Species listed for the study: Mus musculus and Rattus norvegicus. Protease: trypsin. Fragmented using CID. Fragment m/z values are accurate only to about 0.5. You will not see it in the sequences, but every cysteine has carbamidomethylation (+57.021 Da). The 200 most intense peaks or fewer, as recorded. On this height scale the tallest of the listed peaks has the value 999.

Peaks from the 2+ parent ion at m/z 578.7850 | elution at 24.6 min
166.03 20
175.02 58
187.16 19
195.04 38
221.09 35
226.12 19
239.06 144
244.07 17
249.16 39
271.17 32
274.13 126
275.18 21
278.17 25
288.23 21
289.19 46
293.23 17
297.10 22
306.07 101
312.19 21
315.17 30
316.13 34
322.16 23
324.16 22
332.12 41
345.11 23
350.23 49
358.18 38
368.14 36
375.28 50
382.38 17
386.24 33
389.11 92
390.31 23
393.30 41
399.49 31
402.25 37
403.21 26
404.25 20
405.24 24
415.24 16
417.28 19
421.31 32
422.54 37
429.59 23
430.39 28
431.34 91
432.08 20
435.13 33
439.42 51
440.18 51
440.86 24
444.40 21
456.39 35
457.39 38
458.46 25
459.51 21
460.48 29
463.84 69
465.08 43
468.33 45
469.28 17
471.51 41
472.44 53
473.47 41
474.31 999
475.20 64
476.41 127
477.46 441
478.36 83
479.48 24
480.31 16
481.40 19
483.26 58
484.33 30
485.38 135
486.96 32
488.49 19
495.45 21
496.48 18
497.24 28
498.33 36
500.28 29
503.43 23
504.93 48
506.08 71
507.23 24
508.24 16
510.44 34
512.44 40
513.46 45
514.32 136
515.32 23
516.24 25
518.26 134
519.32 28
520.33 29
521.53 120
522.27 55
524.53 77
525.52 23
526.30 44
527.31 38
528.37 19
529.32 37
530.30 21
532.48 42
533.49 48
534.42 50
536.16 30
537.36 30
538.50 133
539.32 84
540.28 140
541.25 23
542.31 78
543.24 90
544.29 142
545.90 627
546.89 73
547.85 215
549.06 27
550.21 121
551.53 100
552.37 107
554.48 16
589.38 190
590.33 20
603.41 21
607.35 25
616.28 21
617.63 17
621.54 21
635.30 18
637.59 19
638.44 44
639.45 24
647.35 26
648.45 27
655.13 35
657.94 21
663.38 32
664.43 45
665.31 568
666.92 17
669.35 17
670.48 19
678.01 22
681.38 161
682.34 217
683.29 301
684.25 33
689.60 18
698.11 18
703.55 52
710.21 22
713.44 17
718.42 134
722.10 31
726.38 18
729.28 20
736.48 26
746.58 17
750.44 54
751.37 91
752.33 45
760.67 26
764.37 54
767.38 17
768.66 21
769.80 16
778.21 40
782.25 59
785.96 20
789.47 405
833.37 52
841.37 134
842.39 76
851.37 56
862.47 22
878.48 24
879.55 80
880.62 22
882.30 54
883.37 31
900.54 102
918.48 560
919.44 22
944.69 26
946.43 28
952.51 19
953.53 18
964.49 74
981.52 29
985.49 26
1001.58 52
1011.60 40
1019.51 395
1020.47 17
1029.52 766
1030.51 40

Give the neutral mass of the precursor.
1155.555 Da, calculated as (m/z − 1.00728) × 2.

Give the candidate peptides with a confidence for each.
HTEAEDVSLR
Reliability: 99%

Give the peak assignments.
mz,ion
221.09,b2-H2O+
239.06,b2+
288.23,y2+
368.14,b3+
375.28,y3+
474.31,y4+
475.20,y4+ M+1
540.28,a5+
550.21,b5-H2O+
589.38,y5+
590.33,y5+ M+1
665.31,b6-H2O+
683.29,b6+
684.25,b6+ M+1
718.42,y6+
764.37,b7-H2O+
789.47,y7+
841.37,a8+
851.37,b8-H2O+
900.54,y8-H2O+
918.48,y8+
919.44,y8+ M+1
964.49,b9-H2O+
1019.51,y9+
1020.47,y9+ M+1

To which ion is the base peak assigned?
Ion y4+ is the peak at m/z 474.31: the last 4 residues (VSLR), charge 1+.

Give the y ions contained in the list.
y2, y3, y4, y5, y6, y7, y8 and y9.